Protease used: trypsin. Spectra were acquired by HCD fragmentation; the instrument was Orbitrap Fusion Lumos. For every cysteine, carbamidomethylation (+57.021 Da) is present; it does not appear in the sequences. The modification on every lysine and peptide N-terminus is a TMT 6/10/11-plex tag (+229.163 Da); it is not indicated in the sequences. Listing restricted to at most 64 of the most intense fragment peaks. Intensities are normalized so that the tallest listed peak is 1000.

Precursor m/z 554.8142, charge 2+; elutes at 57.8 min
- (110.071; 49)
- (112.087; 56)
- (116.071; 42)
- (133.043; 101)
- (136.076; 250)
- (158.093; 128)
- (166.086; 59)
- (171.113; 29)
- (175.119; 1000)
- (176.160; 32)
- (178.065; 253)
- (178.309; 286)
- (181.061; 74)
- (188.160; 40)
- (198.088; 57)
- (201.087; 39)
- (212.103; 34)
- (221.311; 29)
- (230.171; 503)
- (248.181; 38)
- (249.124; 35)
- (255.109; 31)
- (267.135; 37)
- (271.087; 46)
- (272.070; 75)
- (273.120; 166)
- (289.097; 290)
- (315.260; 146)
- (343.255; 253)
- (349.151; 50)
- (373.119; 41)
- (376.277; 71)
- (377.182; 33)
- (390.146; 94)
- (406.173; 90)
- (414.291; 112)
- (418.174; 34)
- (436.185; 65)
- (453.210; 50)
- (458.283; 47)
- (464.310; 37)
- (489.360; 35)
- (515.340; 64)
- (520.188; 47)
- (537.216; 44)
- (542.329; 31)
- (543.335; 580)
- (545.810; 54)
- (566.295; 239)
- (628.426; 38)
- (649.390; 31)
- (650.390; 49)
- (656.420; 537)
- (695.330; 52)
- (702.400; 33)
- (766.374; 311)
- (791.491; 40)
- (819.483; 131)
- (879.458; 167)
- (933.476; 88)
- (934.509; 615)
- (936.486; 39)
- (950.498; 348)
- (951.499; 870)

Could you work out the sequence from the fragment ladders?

Neutral mass 1107.614 Da (precursor m/z 554.8142, 2+).

y ladder as read from the C-terminus, with water plus a proton (19.018) as the base:
y1 175.119: +156.101 = R
y3 453.210: +278.091 = tentatively D + Y, or F + M, or M + M(+15.99), order unknown
y4 566.295: +113.085 = L/I
y5 695.330: +129.035 = E
y6 766.374: +71.044 = A
Whole peptide (MH+) minus the last y ion: 342.25 = L/I with the terminal +229.16

b ladder as read from the N-terminus, with a proton (1.007) as the base:
b1 343.255: +342.248 = L/I with the terminal +229.16
b2 414.291: +71.036 = A
b3 543.335: +129.044 = E
b4 656.420: +113.085 = L/I
b5 819.483: +163.063 = Y
b6 934.509: +115.026 = D
Last b -> MH+ - H2O (whole peptide): 156.10 = R

The spectrum is assigned to LAELYDR, calculated mass 1107.613 Da. These steps cannot tell L from I.

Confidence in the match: 0.99
Fragment matches: 112.087 immonium R-17; 136.076 immonium Y; 158.093 y1-17; 175.119 y1; 201.087 int. AE; 230.171 tag ion; 273.120 y2-17; 315.260 a1; 343.255 b1; 414.291 b2; 436.185 y3-17; 453.210 y3; 515.340 a3; 543.335 b3; 545.810 p-18^2+; 566.295 y4; 628.426 a4; 656.420 b4; 695.330 y5; 766.374 y6; 791.491 a5; 819.483 b5; 934.509 b6